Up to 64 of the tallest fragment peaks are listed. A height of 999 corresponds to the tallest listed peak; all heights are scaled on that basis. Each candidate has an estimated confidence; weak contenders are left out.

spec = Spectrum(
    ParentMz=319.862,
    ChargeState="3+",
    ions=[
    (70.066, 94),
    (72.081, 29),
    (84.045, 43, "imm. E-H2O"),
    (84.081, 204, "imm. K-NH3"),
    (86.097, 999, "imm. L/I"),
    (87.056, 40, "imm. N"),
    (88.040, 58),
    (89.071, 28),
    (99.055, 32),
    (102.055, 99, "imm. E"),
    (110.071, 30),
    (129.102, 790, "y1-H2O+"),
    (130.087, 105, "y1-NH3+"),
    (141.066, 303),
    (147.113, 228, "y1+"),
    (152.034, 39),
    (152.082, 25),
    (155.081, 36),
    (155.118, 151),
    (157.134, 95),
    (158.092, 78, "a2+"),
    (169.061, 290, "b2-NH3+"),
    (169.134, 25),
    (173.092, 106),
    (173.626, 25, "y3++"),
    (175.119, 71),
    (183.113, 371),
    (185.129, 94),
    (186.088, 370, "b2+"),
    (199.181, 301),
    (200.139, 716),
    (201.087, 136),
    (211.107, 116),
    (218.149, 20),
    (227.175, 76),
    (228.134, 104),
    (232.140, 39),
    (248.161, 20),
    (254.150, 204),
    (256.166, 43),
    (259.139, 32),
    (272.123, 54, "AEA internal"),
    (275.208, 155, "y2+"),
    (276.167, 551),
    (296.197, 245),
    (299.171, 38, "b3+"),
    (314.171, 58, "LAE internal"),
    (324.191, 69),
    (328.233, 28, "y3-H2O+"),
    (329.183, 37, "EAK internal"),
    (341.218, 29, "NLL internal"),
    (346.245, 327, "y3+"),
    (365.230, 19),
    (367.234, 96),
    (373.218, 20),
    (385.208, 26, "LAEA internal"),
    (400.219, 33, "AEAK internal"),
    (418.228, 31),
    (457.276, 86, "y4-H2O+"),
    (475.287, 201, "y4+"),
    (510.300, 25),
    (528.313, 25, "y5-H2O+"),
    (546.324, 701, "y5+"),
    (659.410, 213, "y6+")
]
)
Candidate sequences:
  ANLLAEAKK 99%
Modifications: none | Elemental formula: C42H76N12O13 | Monoisotopic mass: 956.5655 Da | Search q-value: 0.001 | Specificity: one end was not made by the enzyme | Order taken from the database: A1-N2

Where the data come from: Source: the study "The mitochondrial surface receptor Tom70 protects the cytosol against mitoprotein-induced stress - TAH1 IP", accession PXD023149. The sample originates from Saccharomyces cerevisiae. Experimental condition: material: cell lysate; extract: GFP-Trap immunoprecipitate. Digested with trypsin. The mass spectrometer used for acquisition was Q Exactive HF. Multiply charged fragments may be listed at their singly charged m/z, since the data were charge-deconvoluted.